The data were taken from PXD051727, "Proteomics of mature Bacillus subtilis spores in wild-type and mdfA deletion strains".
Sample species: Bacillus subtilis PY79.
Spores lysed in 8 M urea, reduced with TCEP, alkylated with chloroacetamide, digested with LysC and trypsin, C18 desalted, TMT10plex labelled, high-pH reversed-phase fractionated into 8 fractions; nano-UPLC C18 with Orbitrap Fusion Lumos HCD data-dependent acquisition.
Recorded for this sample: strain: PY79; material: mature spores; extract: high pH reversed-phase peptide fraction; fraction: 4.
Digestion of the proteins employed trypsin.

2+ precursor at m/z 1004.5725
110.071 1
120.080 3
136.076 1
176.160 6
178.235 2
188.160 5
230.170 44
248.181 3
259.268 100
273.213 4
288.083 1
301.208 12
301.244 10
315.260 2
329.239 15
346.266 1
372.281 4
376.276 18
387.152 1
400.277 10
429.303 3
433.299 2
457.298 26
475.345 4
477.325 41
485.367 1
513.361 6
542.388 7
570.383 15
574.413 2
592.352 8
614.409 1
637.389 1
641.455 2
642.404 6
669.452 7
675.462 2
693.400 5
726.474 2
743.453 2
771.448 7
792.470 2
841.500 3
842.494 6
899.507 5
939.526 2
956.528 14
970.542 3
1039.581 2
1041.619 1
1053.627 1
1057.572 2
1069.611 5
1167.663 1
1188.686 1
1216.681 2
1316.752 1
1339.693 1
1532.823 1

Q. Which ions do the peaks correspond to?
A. 230.170 = whole tag; 376.276 = y1; 301.208 = b1; 400.277 = b2; 771.448 = b5; 642.404 = b4; 513.361 = b3; 899.507 = b7; 475.345 = y2; 273.213 = a1; 372.281 = a2; 120.080 = F immonium; 970.542 = b8; 675.462 = y4; 574.413 = y3; 1057.572 = b9; 743.453 = a5; 614.409 = a4; 485.367 = a3; 387.152 = internal-EEAG

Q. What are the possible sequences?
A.
- (+229.16)-AVLEEAGASFETVVK(+229.16) | 0.99

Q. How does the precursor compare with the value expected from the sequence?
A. Error +0.5 ppm vs. calculated m/z 1004.5720.